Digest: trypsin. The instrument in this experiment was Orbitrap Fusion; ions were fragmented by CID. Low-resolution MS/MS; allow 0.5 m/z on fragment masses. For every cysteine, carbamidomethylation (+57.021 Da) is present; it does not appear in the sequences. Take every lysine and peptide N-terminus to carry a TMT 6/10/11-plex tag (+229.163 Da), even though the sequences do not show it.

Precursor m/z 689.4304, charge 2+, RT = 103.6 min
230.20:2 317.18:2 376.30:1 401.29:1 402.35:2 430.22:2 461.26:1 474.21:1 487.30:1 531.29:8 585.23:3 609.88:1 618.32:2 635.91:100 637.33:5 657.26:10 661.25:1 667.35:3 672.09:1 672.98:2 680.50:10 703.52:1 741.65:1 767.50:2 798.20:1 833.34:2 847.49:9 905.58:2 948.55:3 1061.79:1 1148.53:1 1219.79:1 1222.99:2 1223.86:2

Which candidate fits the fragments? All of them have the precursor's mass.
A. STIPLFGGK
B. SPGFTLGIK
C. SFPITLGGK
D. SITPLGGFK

D = SITPLGGFK. Tally of matched b and y ions: 7 for A, 5 for B, 4 for C and 10 for D.

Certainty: very high, 99%
Identified fragments:
y4+: 637.33
y6+: 847.49
y7+: 948.55
b1+: 317.18
b2+: 430.22
b3+: 531.29
parent-H2O++: 680.50